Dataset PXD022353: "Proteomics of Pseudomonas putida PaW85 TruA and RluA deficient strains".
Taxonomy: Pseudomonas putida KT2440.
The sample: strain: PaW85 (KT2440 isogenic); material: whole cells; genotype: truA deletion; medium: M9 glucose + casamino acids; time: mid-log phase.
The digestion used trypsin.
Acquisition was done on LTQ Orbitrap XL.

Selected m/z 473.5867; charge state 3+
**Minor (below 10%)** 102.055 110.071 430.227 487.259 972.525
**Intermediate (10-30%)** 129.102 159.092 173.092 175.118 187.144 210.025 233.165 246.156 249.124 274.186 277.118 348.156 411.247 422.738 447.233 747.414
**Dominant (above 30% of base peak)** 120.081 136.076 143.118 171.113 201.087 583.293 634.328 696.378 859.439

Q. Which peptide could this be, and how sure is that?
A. VAEFIYLGDHVR
Match probability: 0.99

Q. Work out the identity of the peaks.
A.
102.055: imm E
110.071: imm H
120.081: imm F
136.076: imm Y
143.118: a2
171.113: b2
173.092: int(AE-28)
175.118: y1
201.087: int(AE)
249.124: int(EF-28)
274.186: y2
277.118: int(EF)
348.156: int(AEF)
411.247: y3
430.227: y7^2
583.293: y5
696.378: y6
859.439: y7
972.525: y8

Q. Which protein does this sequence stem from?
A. Spermidine/putrescine import ATP-binding protein PotA (potA, Q88QS7), residues 314 to 325.

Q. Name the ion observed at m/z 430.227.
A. m/z 430.227 is identified as y7^2, representing the last 7 residues (YLGDHVR), charge 2+.